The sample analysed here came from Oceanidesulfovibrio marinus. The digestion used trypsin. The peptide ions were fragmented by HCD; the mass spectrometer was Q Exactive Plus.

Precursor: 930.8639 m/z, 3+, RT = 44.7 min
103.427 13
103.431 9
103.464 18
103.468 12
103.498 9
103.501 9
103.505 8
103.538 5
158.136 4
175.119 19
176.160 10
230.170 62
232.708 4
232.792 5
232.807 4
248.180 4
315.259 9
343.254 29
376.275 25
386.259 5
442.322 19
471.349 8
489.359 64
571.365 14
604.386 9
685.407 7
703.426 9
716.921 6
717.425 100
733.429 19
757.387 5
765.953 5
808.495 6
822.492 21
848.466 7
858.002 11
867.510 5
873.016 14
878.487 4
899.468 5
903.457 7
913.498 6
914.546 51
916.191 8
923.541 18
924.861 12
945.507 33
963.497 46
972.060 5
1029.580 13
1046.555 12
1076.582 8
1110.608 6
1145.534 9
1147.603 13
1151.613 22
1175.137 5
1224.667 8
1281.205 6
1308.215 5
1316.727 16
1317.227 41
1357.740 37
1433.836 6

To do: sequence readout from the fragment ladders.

The precursor at m/z 930.8639, charge 3+, has a neutral mass of 2789.570 Da.

Reading from the C-terminal end, the y series starts at water plus a proton (19.018):
y1 376.275: +357.257 = K(+229.16)
y2 489.359: +113.084 = L/I
y3 604.386: +115.027 = D
y4 733.429: +129.043 = E
y6 945.507: +212.078 = a gap consistent with D + P
y7 1046.555: +101.048 = T
y8 1147.603: +101.048 = T
y10 1357.740: +210.137 = a gap consistent with L/I + P
What remains between the final y ion and the whole peptide (MH+)? 1432.84 = a stretch of undetermined residues

With a proton (1.007) as the starting point, the b ladder from the N-terminus reads:
b1 343.254: +342.247 = L/I with the terminal +229.16
b2 442.322: +99.068 = V
b3 571.365: +129.043 = E
b4 685.407: +114.042 = N
b5 848.466: +163.059 = Y
b6 963.497: +115.031 = D
b7 1076.582: +113.085 = L/I
b8 1433.836: +357.254 = K(+229.16)

The steps fix (+229.16)-LVENYDLK(+229.16)[210.137 Da]TT[212.078 Da]EDLK(+229.16), where a mass stands for residues that they leave open. Leu and Ile weigh the same, so both are written L.

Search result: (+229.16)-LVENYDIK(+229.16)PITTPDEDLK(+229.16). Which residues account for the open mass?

210.137 Da is PI, whose residues add up to 210.137.
212.078 Da is PD, whose residues add up to 212.080.
Calculated mass 2789.567 Da; observed 2789.570 Da.

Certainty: almost certain, 99%
Peaks accounted for: 230.170 [tag ion]; 315.259 [a1+]; 343.254 [b1+]; 376.275 [y1+]; 442.322 [b2+]; 471.349 [y2-H2O+]; 489.359 [y2+]; 571.365 [b3+]; 604.386 [y3+]; 685.407 [b4+]; 717.425 [b8++]; 733.429 [y4+]; 765.953 [b9++]; 822.492 [b10++]; 848.466 [b5+]; 858.002 [y11++]; 873.016 [b11++]; 914.546 [y12++]; 923.541 [b12++]; 924.861 [precursor-H2O+++]; 945.507 [y6+]; 963.497 [b6+]; 972.060 [b13++]; 1029.580 [b14++]; 1046.555 [y7+]; 1076.582 [b7+]; 1110.608 [y15++]; 1147.603 [y8+]; 1151.613 [b16++]; 1175.137 [y16++]; 1224.667 [y17++]; 1357.740 [y10+]; 1433.836 [b8+]